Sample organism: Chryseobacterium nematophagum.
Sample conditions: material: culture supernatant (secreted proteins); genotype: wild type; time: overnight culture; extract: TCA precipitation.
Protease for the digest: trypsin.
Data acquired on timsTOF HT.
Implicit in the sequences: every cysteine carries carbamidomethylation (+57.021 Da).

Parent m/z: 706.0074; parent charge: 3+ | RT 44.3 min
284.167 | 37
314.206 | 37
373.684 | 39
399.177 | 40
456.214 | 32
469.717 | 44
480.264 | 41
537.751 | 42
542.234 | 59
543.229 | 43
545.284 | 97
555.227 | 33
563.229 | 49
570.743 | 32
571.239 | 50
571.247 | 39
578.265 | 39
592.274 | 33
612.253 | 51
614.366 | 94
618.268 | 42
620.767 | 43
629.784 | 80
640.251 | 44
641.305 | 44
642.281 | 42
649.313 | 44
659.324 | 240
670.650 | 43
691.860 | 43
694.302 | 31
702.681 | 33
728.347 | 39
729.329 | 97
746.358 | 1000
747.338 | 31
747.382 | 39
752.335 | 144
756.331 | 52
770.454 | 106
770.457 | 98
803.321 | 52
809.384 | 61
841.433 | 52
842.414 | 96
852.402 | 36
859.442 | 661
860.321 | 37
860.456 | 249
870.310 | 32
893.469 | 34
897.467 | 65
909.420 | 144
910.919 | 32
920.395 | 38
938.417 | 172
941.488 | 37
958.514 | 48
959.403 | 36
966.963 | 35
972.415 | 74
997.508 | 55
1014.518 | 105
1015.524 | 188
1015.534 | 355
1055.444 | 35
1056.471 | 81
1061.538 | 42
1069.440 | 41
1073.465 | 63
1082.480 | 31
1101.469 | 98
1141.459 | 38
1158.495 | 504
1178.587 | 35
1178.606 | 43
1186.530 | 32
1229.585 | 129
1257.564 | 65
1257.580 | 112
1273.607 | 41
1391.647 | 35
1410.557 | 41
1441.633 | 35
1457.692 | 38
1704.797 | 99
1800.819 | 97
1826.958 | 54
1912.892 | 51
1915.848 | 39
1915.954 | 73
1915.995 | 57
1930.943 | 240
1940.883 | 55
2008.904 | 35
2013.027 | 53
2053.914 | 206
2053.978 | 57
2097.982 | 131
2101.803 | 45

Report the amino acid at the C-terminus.
That is lysine (K).

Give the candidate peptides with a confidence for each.
ANINSHDWYGVLSNFNHK, probability 99%

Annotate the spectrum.
  284.167 y2
  545.284 y4
  659.324 y5
  746.358 y6
  373.684 y6^2
  859.442 y7
  958.514 y8
  1015.534 y9
  1178.587 y10
  852.402 y14^2
  909.420 y15^2
  1930.943 y16
  752.335 b7
  938.417 b8
  469.717 b8^2
  1101.469 b9
  1158.495 b10
  1257.564 b11
  1457.692 b13
  728.347 y6-18
  729.329 y6-17
  841.433 y7-18
  842.414 y7-17
  941.488 y8-17
  997.508 y9-18
  1800.819 y15-17
  1912.892 y16-18
  920.395 b8-18
  542.234 b9-18^2
  1141.459 b10-17
  570.743 b10-18^2
  571.239 b10-17^2
  620.767 b11-17^2
  399.177 int FNH
  571.247 b10-18^2 iso1

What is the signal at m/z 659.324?
The peak at m/z 659.324 is the ion y5, which here means the last 5 residues (NFNHK), charge 1+.